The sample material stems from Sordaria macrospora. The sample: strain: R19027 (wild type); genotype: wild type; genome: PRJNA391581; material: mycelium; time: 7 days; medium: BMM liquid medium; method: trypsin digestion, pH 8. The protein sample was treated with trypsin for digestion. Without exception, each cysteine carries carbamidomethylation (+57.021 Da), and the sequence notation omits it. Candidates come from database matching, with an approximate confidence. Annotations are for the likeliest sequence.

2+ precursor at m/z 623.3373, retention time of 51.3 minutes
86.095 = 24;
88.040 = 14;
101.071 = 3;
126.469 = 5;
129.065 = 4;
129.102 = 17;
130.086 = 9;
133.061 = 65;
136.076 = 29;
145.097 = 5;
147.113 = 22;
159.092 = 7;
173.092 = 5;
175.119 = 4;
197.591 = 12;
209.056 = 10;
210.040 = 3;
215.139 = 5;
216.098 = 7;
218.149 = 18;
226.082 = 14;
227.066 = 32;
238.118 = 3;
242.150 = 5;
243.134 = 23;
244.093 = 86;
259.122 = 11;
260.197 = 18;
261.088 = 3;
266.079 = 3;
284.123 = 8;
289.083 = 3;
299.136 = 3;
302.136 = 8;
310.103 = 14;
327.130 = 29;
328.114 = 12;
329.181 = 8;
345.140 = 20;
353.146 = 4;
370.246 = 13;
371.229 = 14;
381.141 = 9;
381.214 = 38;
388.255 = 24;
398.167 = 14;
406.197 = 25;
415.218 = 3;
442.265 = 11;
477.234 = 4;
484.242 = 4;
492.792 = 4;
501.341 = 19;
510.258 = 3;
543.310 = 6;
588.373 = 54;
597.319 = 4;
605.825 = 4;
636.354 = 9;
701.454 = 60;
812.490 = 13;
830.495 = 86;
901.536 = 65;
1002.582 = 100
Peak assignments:
86.095 immonium L/I
88.040 a1
101.071 immonium Q
129.102 y1-H2O
130.086 y1-NH3
145.097 internal TA-CO
147.113 y1
173.092 internal TA
215.139 internal EL-CO
216.098 a2
226.082 b2-H2O
227.066 b2-NH3
242.150 internal IQ
243.134 internal EL
244.093 b2
260.197 y2
284.123 internal TAE-H2O
302.136 internal TAE
327.130 b3-H2O
328.114 b3-NH3
329.181 internal SIQ
345.140 b3
370.246 y3-H2O
371.229 y3-NH3
388.255 y3
398.167 b4-H2O
415.218 internal TAEL
442.265 y8-H2O++
492.792 y9-H2O++
501.341 y4
588.373 y5
701.454 y6
812.490 y7-H2O
830.495 y7
901.536 y8
1002.582 y9
Leading candidate: DQTAELSIQLK
Est. probability: 99%
Not ruled out: none found
Chemical formula: C53H92N14O20
Theoretical neutral mass: 1244.6612 Da
Bond coverage: 9 of 10
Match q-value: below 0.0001
Source protein: GRIP domain-containing protein (SMACR_06837, A0A8S8ZL06)
Residues: 857-867
Taxon: Sordaria macrospora
Neutral mass: 1244.660 Da